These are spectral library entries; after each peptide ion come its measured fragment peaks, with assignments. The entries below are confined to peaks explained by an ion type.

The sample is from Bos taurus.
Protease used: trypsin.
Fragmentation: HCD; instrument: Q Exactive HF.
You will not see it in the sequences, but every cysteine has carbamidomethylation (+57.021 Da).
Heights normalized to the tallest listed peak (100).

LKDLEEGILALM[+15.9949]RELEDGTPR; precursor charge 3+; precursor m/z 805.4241
175.119 ... 37.2 (y1), 225.159 ... 11.6 (b2-NH3), 242.186 ... 81.7 (b2), 255.147 ... 17.2 (y2-NH3), 357.211 ... 53.7 (b3),
430.241 ... 100.0 (y4), 470.295 ... 16.7 (b4), 545.266 ... 13.3 (y5), 599.338 ... 19.6 (b5), 728.369 ... 15.2 (b6),
758.888 ... 12.9 (y13²⁺), 767.726 ... 13.6 (y20³⁺), 787.386 ... 11.7 (y7), 843.940 ... 26.5 (y15²⁺), 940.992 ... 16.5 (y17-CH4SO²⁺),
972.993 ... 14.2 (y17²⁺), 993.013 ... 17.6 (b17²⁺), 1029.520 ... 19.1 (y18²⁺), 1055.042 ... 39.1 (y19-CH4SO²⁺), 1087.037 ... 83.6 (y19²⁺)
Confidence in the match: firm, 99%

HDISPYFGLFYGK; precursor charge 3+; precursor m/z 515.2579
147.113 ... 33.2 (y1), 186.123 ... 100.0 (y2-H2O), 204.134 ... 49.0 (y2), 253.094 ... 26.0 (b2), 338.183 ... 29.1 (a3),
367.197 ... 42.3 (y3), 435.196 ... 52.2 (b4-H2O), 453.210 ... 61.6 (b4), 684.374 ... 55.1 (y6), 713.320 ... 43.4 (b6),
831.442 ... 22.8 (y7)
Confidence in the match: firm, 99%

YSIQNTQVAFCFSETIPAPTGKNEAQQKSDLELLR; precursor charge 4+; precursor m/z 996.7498
175.119 ... 2.3 (y1), 223.108 ... 1.8 (a2), 242.149 ... 3.2 (int(IQ)), 251.102 ... 3.4 (b2), 308.105 ... 2.5 (int(FC)),
329.181 ... 2.0 (int(SIQ)), 346.177 ... 5.4 (b3-H2O), 379.143 ... 1.7 (int(AFC)), 401.286 ... 2.1 (y3), 443.226 ... 1.7 (int(SIQN)),
492.245 ... 4.4 (b4), 606.287 ... 3.3 (b5), 643.012 ... 5.7 (y17³⁺), 690.314 ... 2.3 (b6-NH3), 699.042 ... 12.7 (y19³⁺),
707.333 ... 2.4 (b6), 817.383 ... 2.0 (b7-H2O), 818.373 ... 2.4 (b7-NH3), 835.395 ... 2.7 (b7), 845.474 ... 3.8 (y7),
916.452 ... 3.2 (b8-H2O), 917.440 ... 5.1 (b8-NH3), 934.464 ... 6.4 (b8), 964.016 ... 17.5 (y17²⁺), 973.571 ... 1.8 (y8),
987.488 ... 2.2 (b9-H2O), 988.481 ... 3.4 (b9-NH3), 993.836 ... 1.7 (y26³⁺), 999.534 ... 3.4 (y18²⁺), 1005.499 ... 4.2 (b9),
1017.512 ... 4.0 (y27³⁺), 1039.051 ... 2.1 (y19-H2O²⁺), 1039.550 ... 5.9 (y19-NH3²⁺), 1048.059 ... 100.0 (y19²⁺), 1050.536 ... 2.2 (y28³⁺),
1104.603 ... 5.5 (y20²⁺), 1126.906 ... 1.7 (y30³⁺), 1134.560 ... 1.9 (b10-H2O), 1135.547 ... 2.7 (b10-NH3), 1152.567 ... 3.9 (b10),
1155.135 ... 4.9 (y21²⁺), 1164.920 ... 2.1 (y31³⁺), 1219.651 ... 2.3 (y22²⁺), 1263.164 ... 4.3 (y23²⁺), 1312.599 ... 2.4 (b11),
1336.697 ... 2.6 (y24²⁺), 1490.248 ... 1.9 (y26²⁺), 1525.764 ... 1.8 (y27²⁺), 1543.805 ... 1.8 (y13), 1758.792 ... 2.5 (b15-H2O),
1759.770 ... 2.5 (b15-NH3)
Confidence in the match: firm, 99%

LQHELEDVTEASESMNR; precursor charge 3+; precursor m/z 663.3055
159.077 ... 7.5 (int(AS)), 173.128 ... 6.6 (int(VT-CO)), 175.119 ... 18.8 (y1), 183.113 ... 6.4 (int(VT-H2O)), 201.124 ... 7.7 (int(VT)),
203.102 ... 14.1 (int(TE-CO)), 213.088 ... 10.5 (int(TE-H2O)), 217.081 ... 7.5 (int(SE)), 231.097 ... 25.5 (int(TE)), 242.149 ... 5.9 (b2),
245.077 ... 5.8 (int(ED)), 267.108 ... 8.2 (int(HE)), 289.161 ... 9.2 (y2), 302.134 ... 11.1 (int(TEA)), 380.193 ... 5.3 (int(HEL)),
420.203 ... 16.5 (y3), 507.235 ... 60.1 (y4), 508.245 ... 21.9 (b4), 524.760 ... 6.3 (b9-NH3²⁺), 618.267 ... 7.3 (y5-H2O),
621.331 ... 11.1 (b5), 636.279 ... 39.5 (y5), 723.309 ... 100.0 (y6), 750.390 ... 10.9 (b6), 776.332 ... 8.3 (y7-H2O),
794.346 ... 64.4 (y7), 865.398 ... 50.1 (b7), 923.391 ... 35.7 (y8), 964.472 ... 27.1 (b8), 1024.429 ... 19.0 (y9),
1047.511 ... 15.1 (b9-H2O)
Confidence in the match: firm, 99%

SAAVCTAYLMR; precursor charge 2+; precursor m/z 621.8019
159.077 ... 55.6 (b2), 175.119 ... 39.1 (y1), 230.115 ... 100.0 (b3), 653.353 ... 29.2 (y5), 754.387 ... 40.9 (y6),
914.422 ... 92.6 (y7)
Confidence in the match: firm, 99%